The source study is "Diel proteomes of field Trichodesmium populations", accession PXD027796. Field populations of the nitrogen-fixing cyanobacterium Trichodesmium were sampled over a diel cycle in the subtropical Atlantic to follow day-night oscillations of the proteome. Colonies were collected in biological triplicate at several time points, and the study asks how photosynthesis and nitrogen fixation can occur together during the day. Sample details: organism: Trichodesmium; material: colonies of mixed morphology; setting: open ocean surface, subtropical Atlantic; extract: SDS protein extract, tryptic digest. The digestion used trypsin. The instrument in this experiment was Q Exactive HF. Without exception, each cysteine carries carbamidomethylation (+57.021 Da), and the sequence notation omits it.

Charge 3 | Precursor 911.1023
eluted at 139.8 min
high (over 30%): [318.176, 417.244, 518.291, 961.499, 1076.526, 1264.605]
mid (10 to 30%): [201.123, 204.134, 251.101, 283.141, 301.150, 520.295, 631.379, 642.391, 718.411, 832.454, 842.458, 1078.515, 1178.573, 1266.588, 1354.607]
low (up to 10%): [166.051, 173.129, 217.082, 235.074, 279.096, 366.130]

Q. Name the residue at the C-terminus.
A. Residue: lysine (K).

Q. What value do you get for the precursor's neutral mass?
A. (m/z − 1.00728) × 3 = 2730.285 Da.

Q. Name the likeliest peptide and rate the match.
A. {"YDSM[Oxidation]LGTLKDVDISTDENSITVNGK": "very strong, 99%"}

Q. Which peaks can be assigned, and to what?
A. 173.129: int(IS-CO); 201.123: int(IS); 204.134: y2; 217.082: int(TD); 235.074: int(SM[Oxidation]); 251.101: a2; 279.096: b2; 301.150: y3-NH3; 318.176: y3; 366.130: b3; 417.244: y4; 518.291: y5; 631.379: y6; 718.411: y7; 832.454: y8; 961.499: y9; 1076.526: y10; 1264.605: y12; 1354.607: b12

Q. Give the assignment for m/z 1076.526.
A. Ion: y10. m/z: 1076.526. Corresponds to the last 10 residues (DENSITVNGK), charge 1+.

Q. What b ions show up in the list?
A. b2, b3 and b12.

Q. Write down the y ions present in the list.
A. y2, y3, y4, y5, y6, y7, y8, y9, y10 and y12.

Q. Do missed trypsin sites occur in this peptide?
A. 1, located after K9.